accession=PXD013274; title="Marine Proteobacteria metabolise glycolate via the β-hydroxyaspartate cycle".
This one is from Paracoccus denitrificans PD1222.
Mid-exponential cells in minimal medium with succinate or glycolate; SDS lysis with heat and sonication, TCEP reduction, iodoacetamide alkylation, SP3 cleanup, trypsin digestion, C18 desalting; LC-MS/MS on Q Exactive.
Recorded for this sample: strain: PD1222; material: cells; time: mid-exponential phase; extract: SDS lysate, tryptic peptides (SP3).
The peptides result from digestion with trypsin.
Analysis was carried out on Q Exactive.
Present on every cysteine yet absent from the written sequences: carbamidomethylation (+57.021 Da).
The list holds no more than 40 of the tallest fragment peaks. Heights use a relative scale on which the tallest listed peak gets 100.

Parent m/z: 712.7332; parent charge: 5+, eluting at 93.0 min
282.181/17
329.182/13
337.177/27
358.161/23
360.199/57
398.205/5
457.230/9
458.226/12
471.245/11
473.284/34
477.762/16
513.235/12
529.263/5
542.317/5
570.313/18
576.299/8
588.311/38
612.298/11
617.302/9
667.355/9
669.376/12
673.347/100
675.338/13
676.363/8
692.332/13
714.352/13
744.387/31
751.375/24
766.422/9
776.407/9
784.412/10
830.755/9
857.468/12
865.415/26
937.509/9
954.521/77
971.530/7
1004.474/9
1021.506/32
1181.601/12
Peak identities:
* 360.199 = y4
* 473.284 = y5 +L
* 588.311 = y6 +D
* 751.375 = y7 +Y
* 865.415 = y8 +N
* 1021.506 = y10 +GV
* 329.182 = b3 +TNL
* 458.226 = b4 +E
* 529.263 = b5 +A
* 692.332 = b6 +Y
* 1004.474 = y10-NH3
Top hit: TNLEAYIANNDRDSNETDNAFGIGVNYDLGGAR
Match confidence: high, 90%
Other possibilities: none close
Formula: C149H227N45O57; Theoretical neutral mass: 3558.6247 Da; Mass error: +1.4 ppm; Explained intensity: 34%; Backbone bonds with an ion: 10 of 32; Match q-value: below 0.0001; Order not shown by the fragments: T1-L3, I7-I23, G24-V25, G30-R33